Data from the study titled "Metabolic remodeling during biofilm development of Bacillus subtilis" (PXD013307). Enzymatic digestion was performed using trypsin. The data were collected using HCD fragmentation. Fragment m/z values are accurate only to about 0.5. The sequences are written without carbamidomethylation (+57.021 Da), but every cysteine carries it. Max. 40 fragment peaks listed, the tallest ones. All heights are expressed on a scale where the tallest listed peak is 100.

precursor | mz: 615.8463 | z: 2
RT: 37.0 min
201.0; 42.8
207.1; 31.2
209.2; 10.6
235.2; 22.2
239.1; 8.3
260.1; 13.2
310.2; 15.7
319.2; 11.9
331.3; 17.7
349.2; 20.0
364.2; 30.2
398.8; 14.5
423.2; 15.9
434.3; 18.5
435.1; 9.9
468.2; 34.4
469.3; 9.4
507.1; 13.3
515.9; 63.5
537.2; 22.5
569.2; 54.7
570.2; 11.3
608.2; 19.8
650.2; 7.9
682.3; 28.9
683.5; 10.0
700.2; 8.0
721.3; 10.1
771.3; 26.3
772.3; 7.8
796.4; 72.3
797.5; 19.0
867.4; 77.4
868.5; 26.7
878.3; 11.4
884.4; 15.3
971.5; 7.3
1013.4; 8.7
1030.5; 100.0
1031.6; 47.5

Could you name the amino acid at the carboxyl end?
That is lysine (K).

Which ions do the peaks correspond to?
260.1 y2, 331.3 y3, 468.2 y4, 569.2 y5, 682.3 y6, 796.4 y7, 398.8 y7(2+), 867.4 y8, 434.3 y8(2+), 1030.5 y9, 515.9 y9(2+), 201.0 b2, 364.2 b3, 435.1 b4, 971.5 b9, 1013.4 y9-NH3, 469.3 y4 iso1, 570.2 y5 iso1, 797.5 y7 iso1, 868.5 y8 iso1, 1031.6 y9 iso1

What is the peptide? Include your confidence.
SIYANITHALK
Confidence in the match: 0.99

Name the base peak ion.
The peak at m/z 1030.5 comes from y9, that is, the last 9 residues (YANITHALK), charge 1+.

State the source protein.
Phosphate import ATP-binding protein PstB 2 (pstB2, P46341), residues 118 to 128.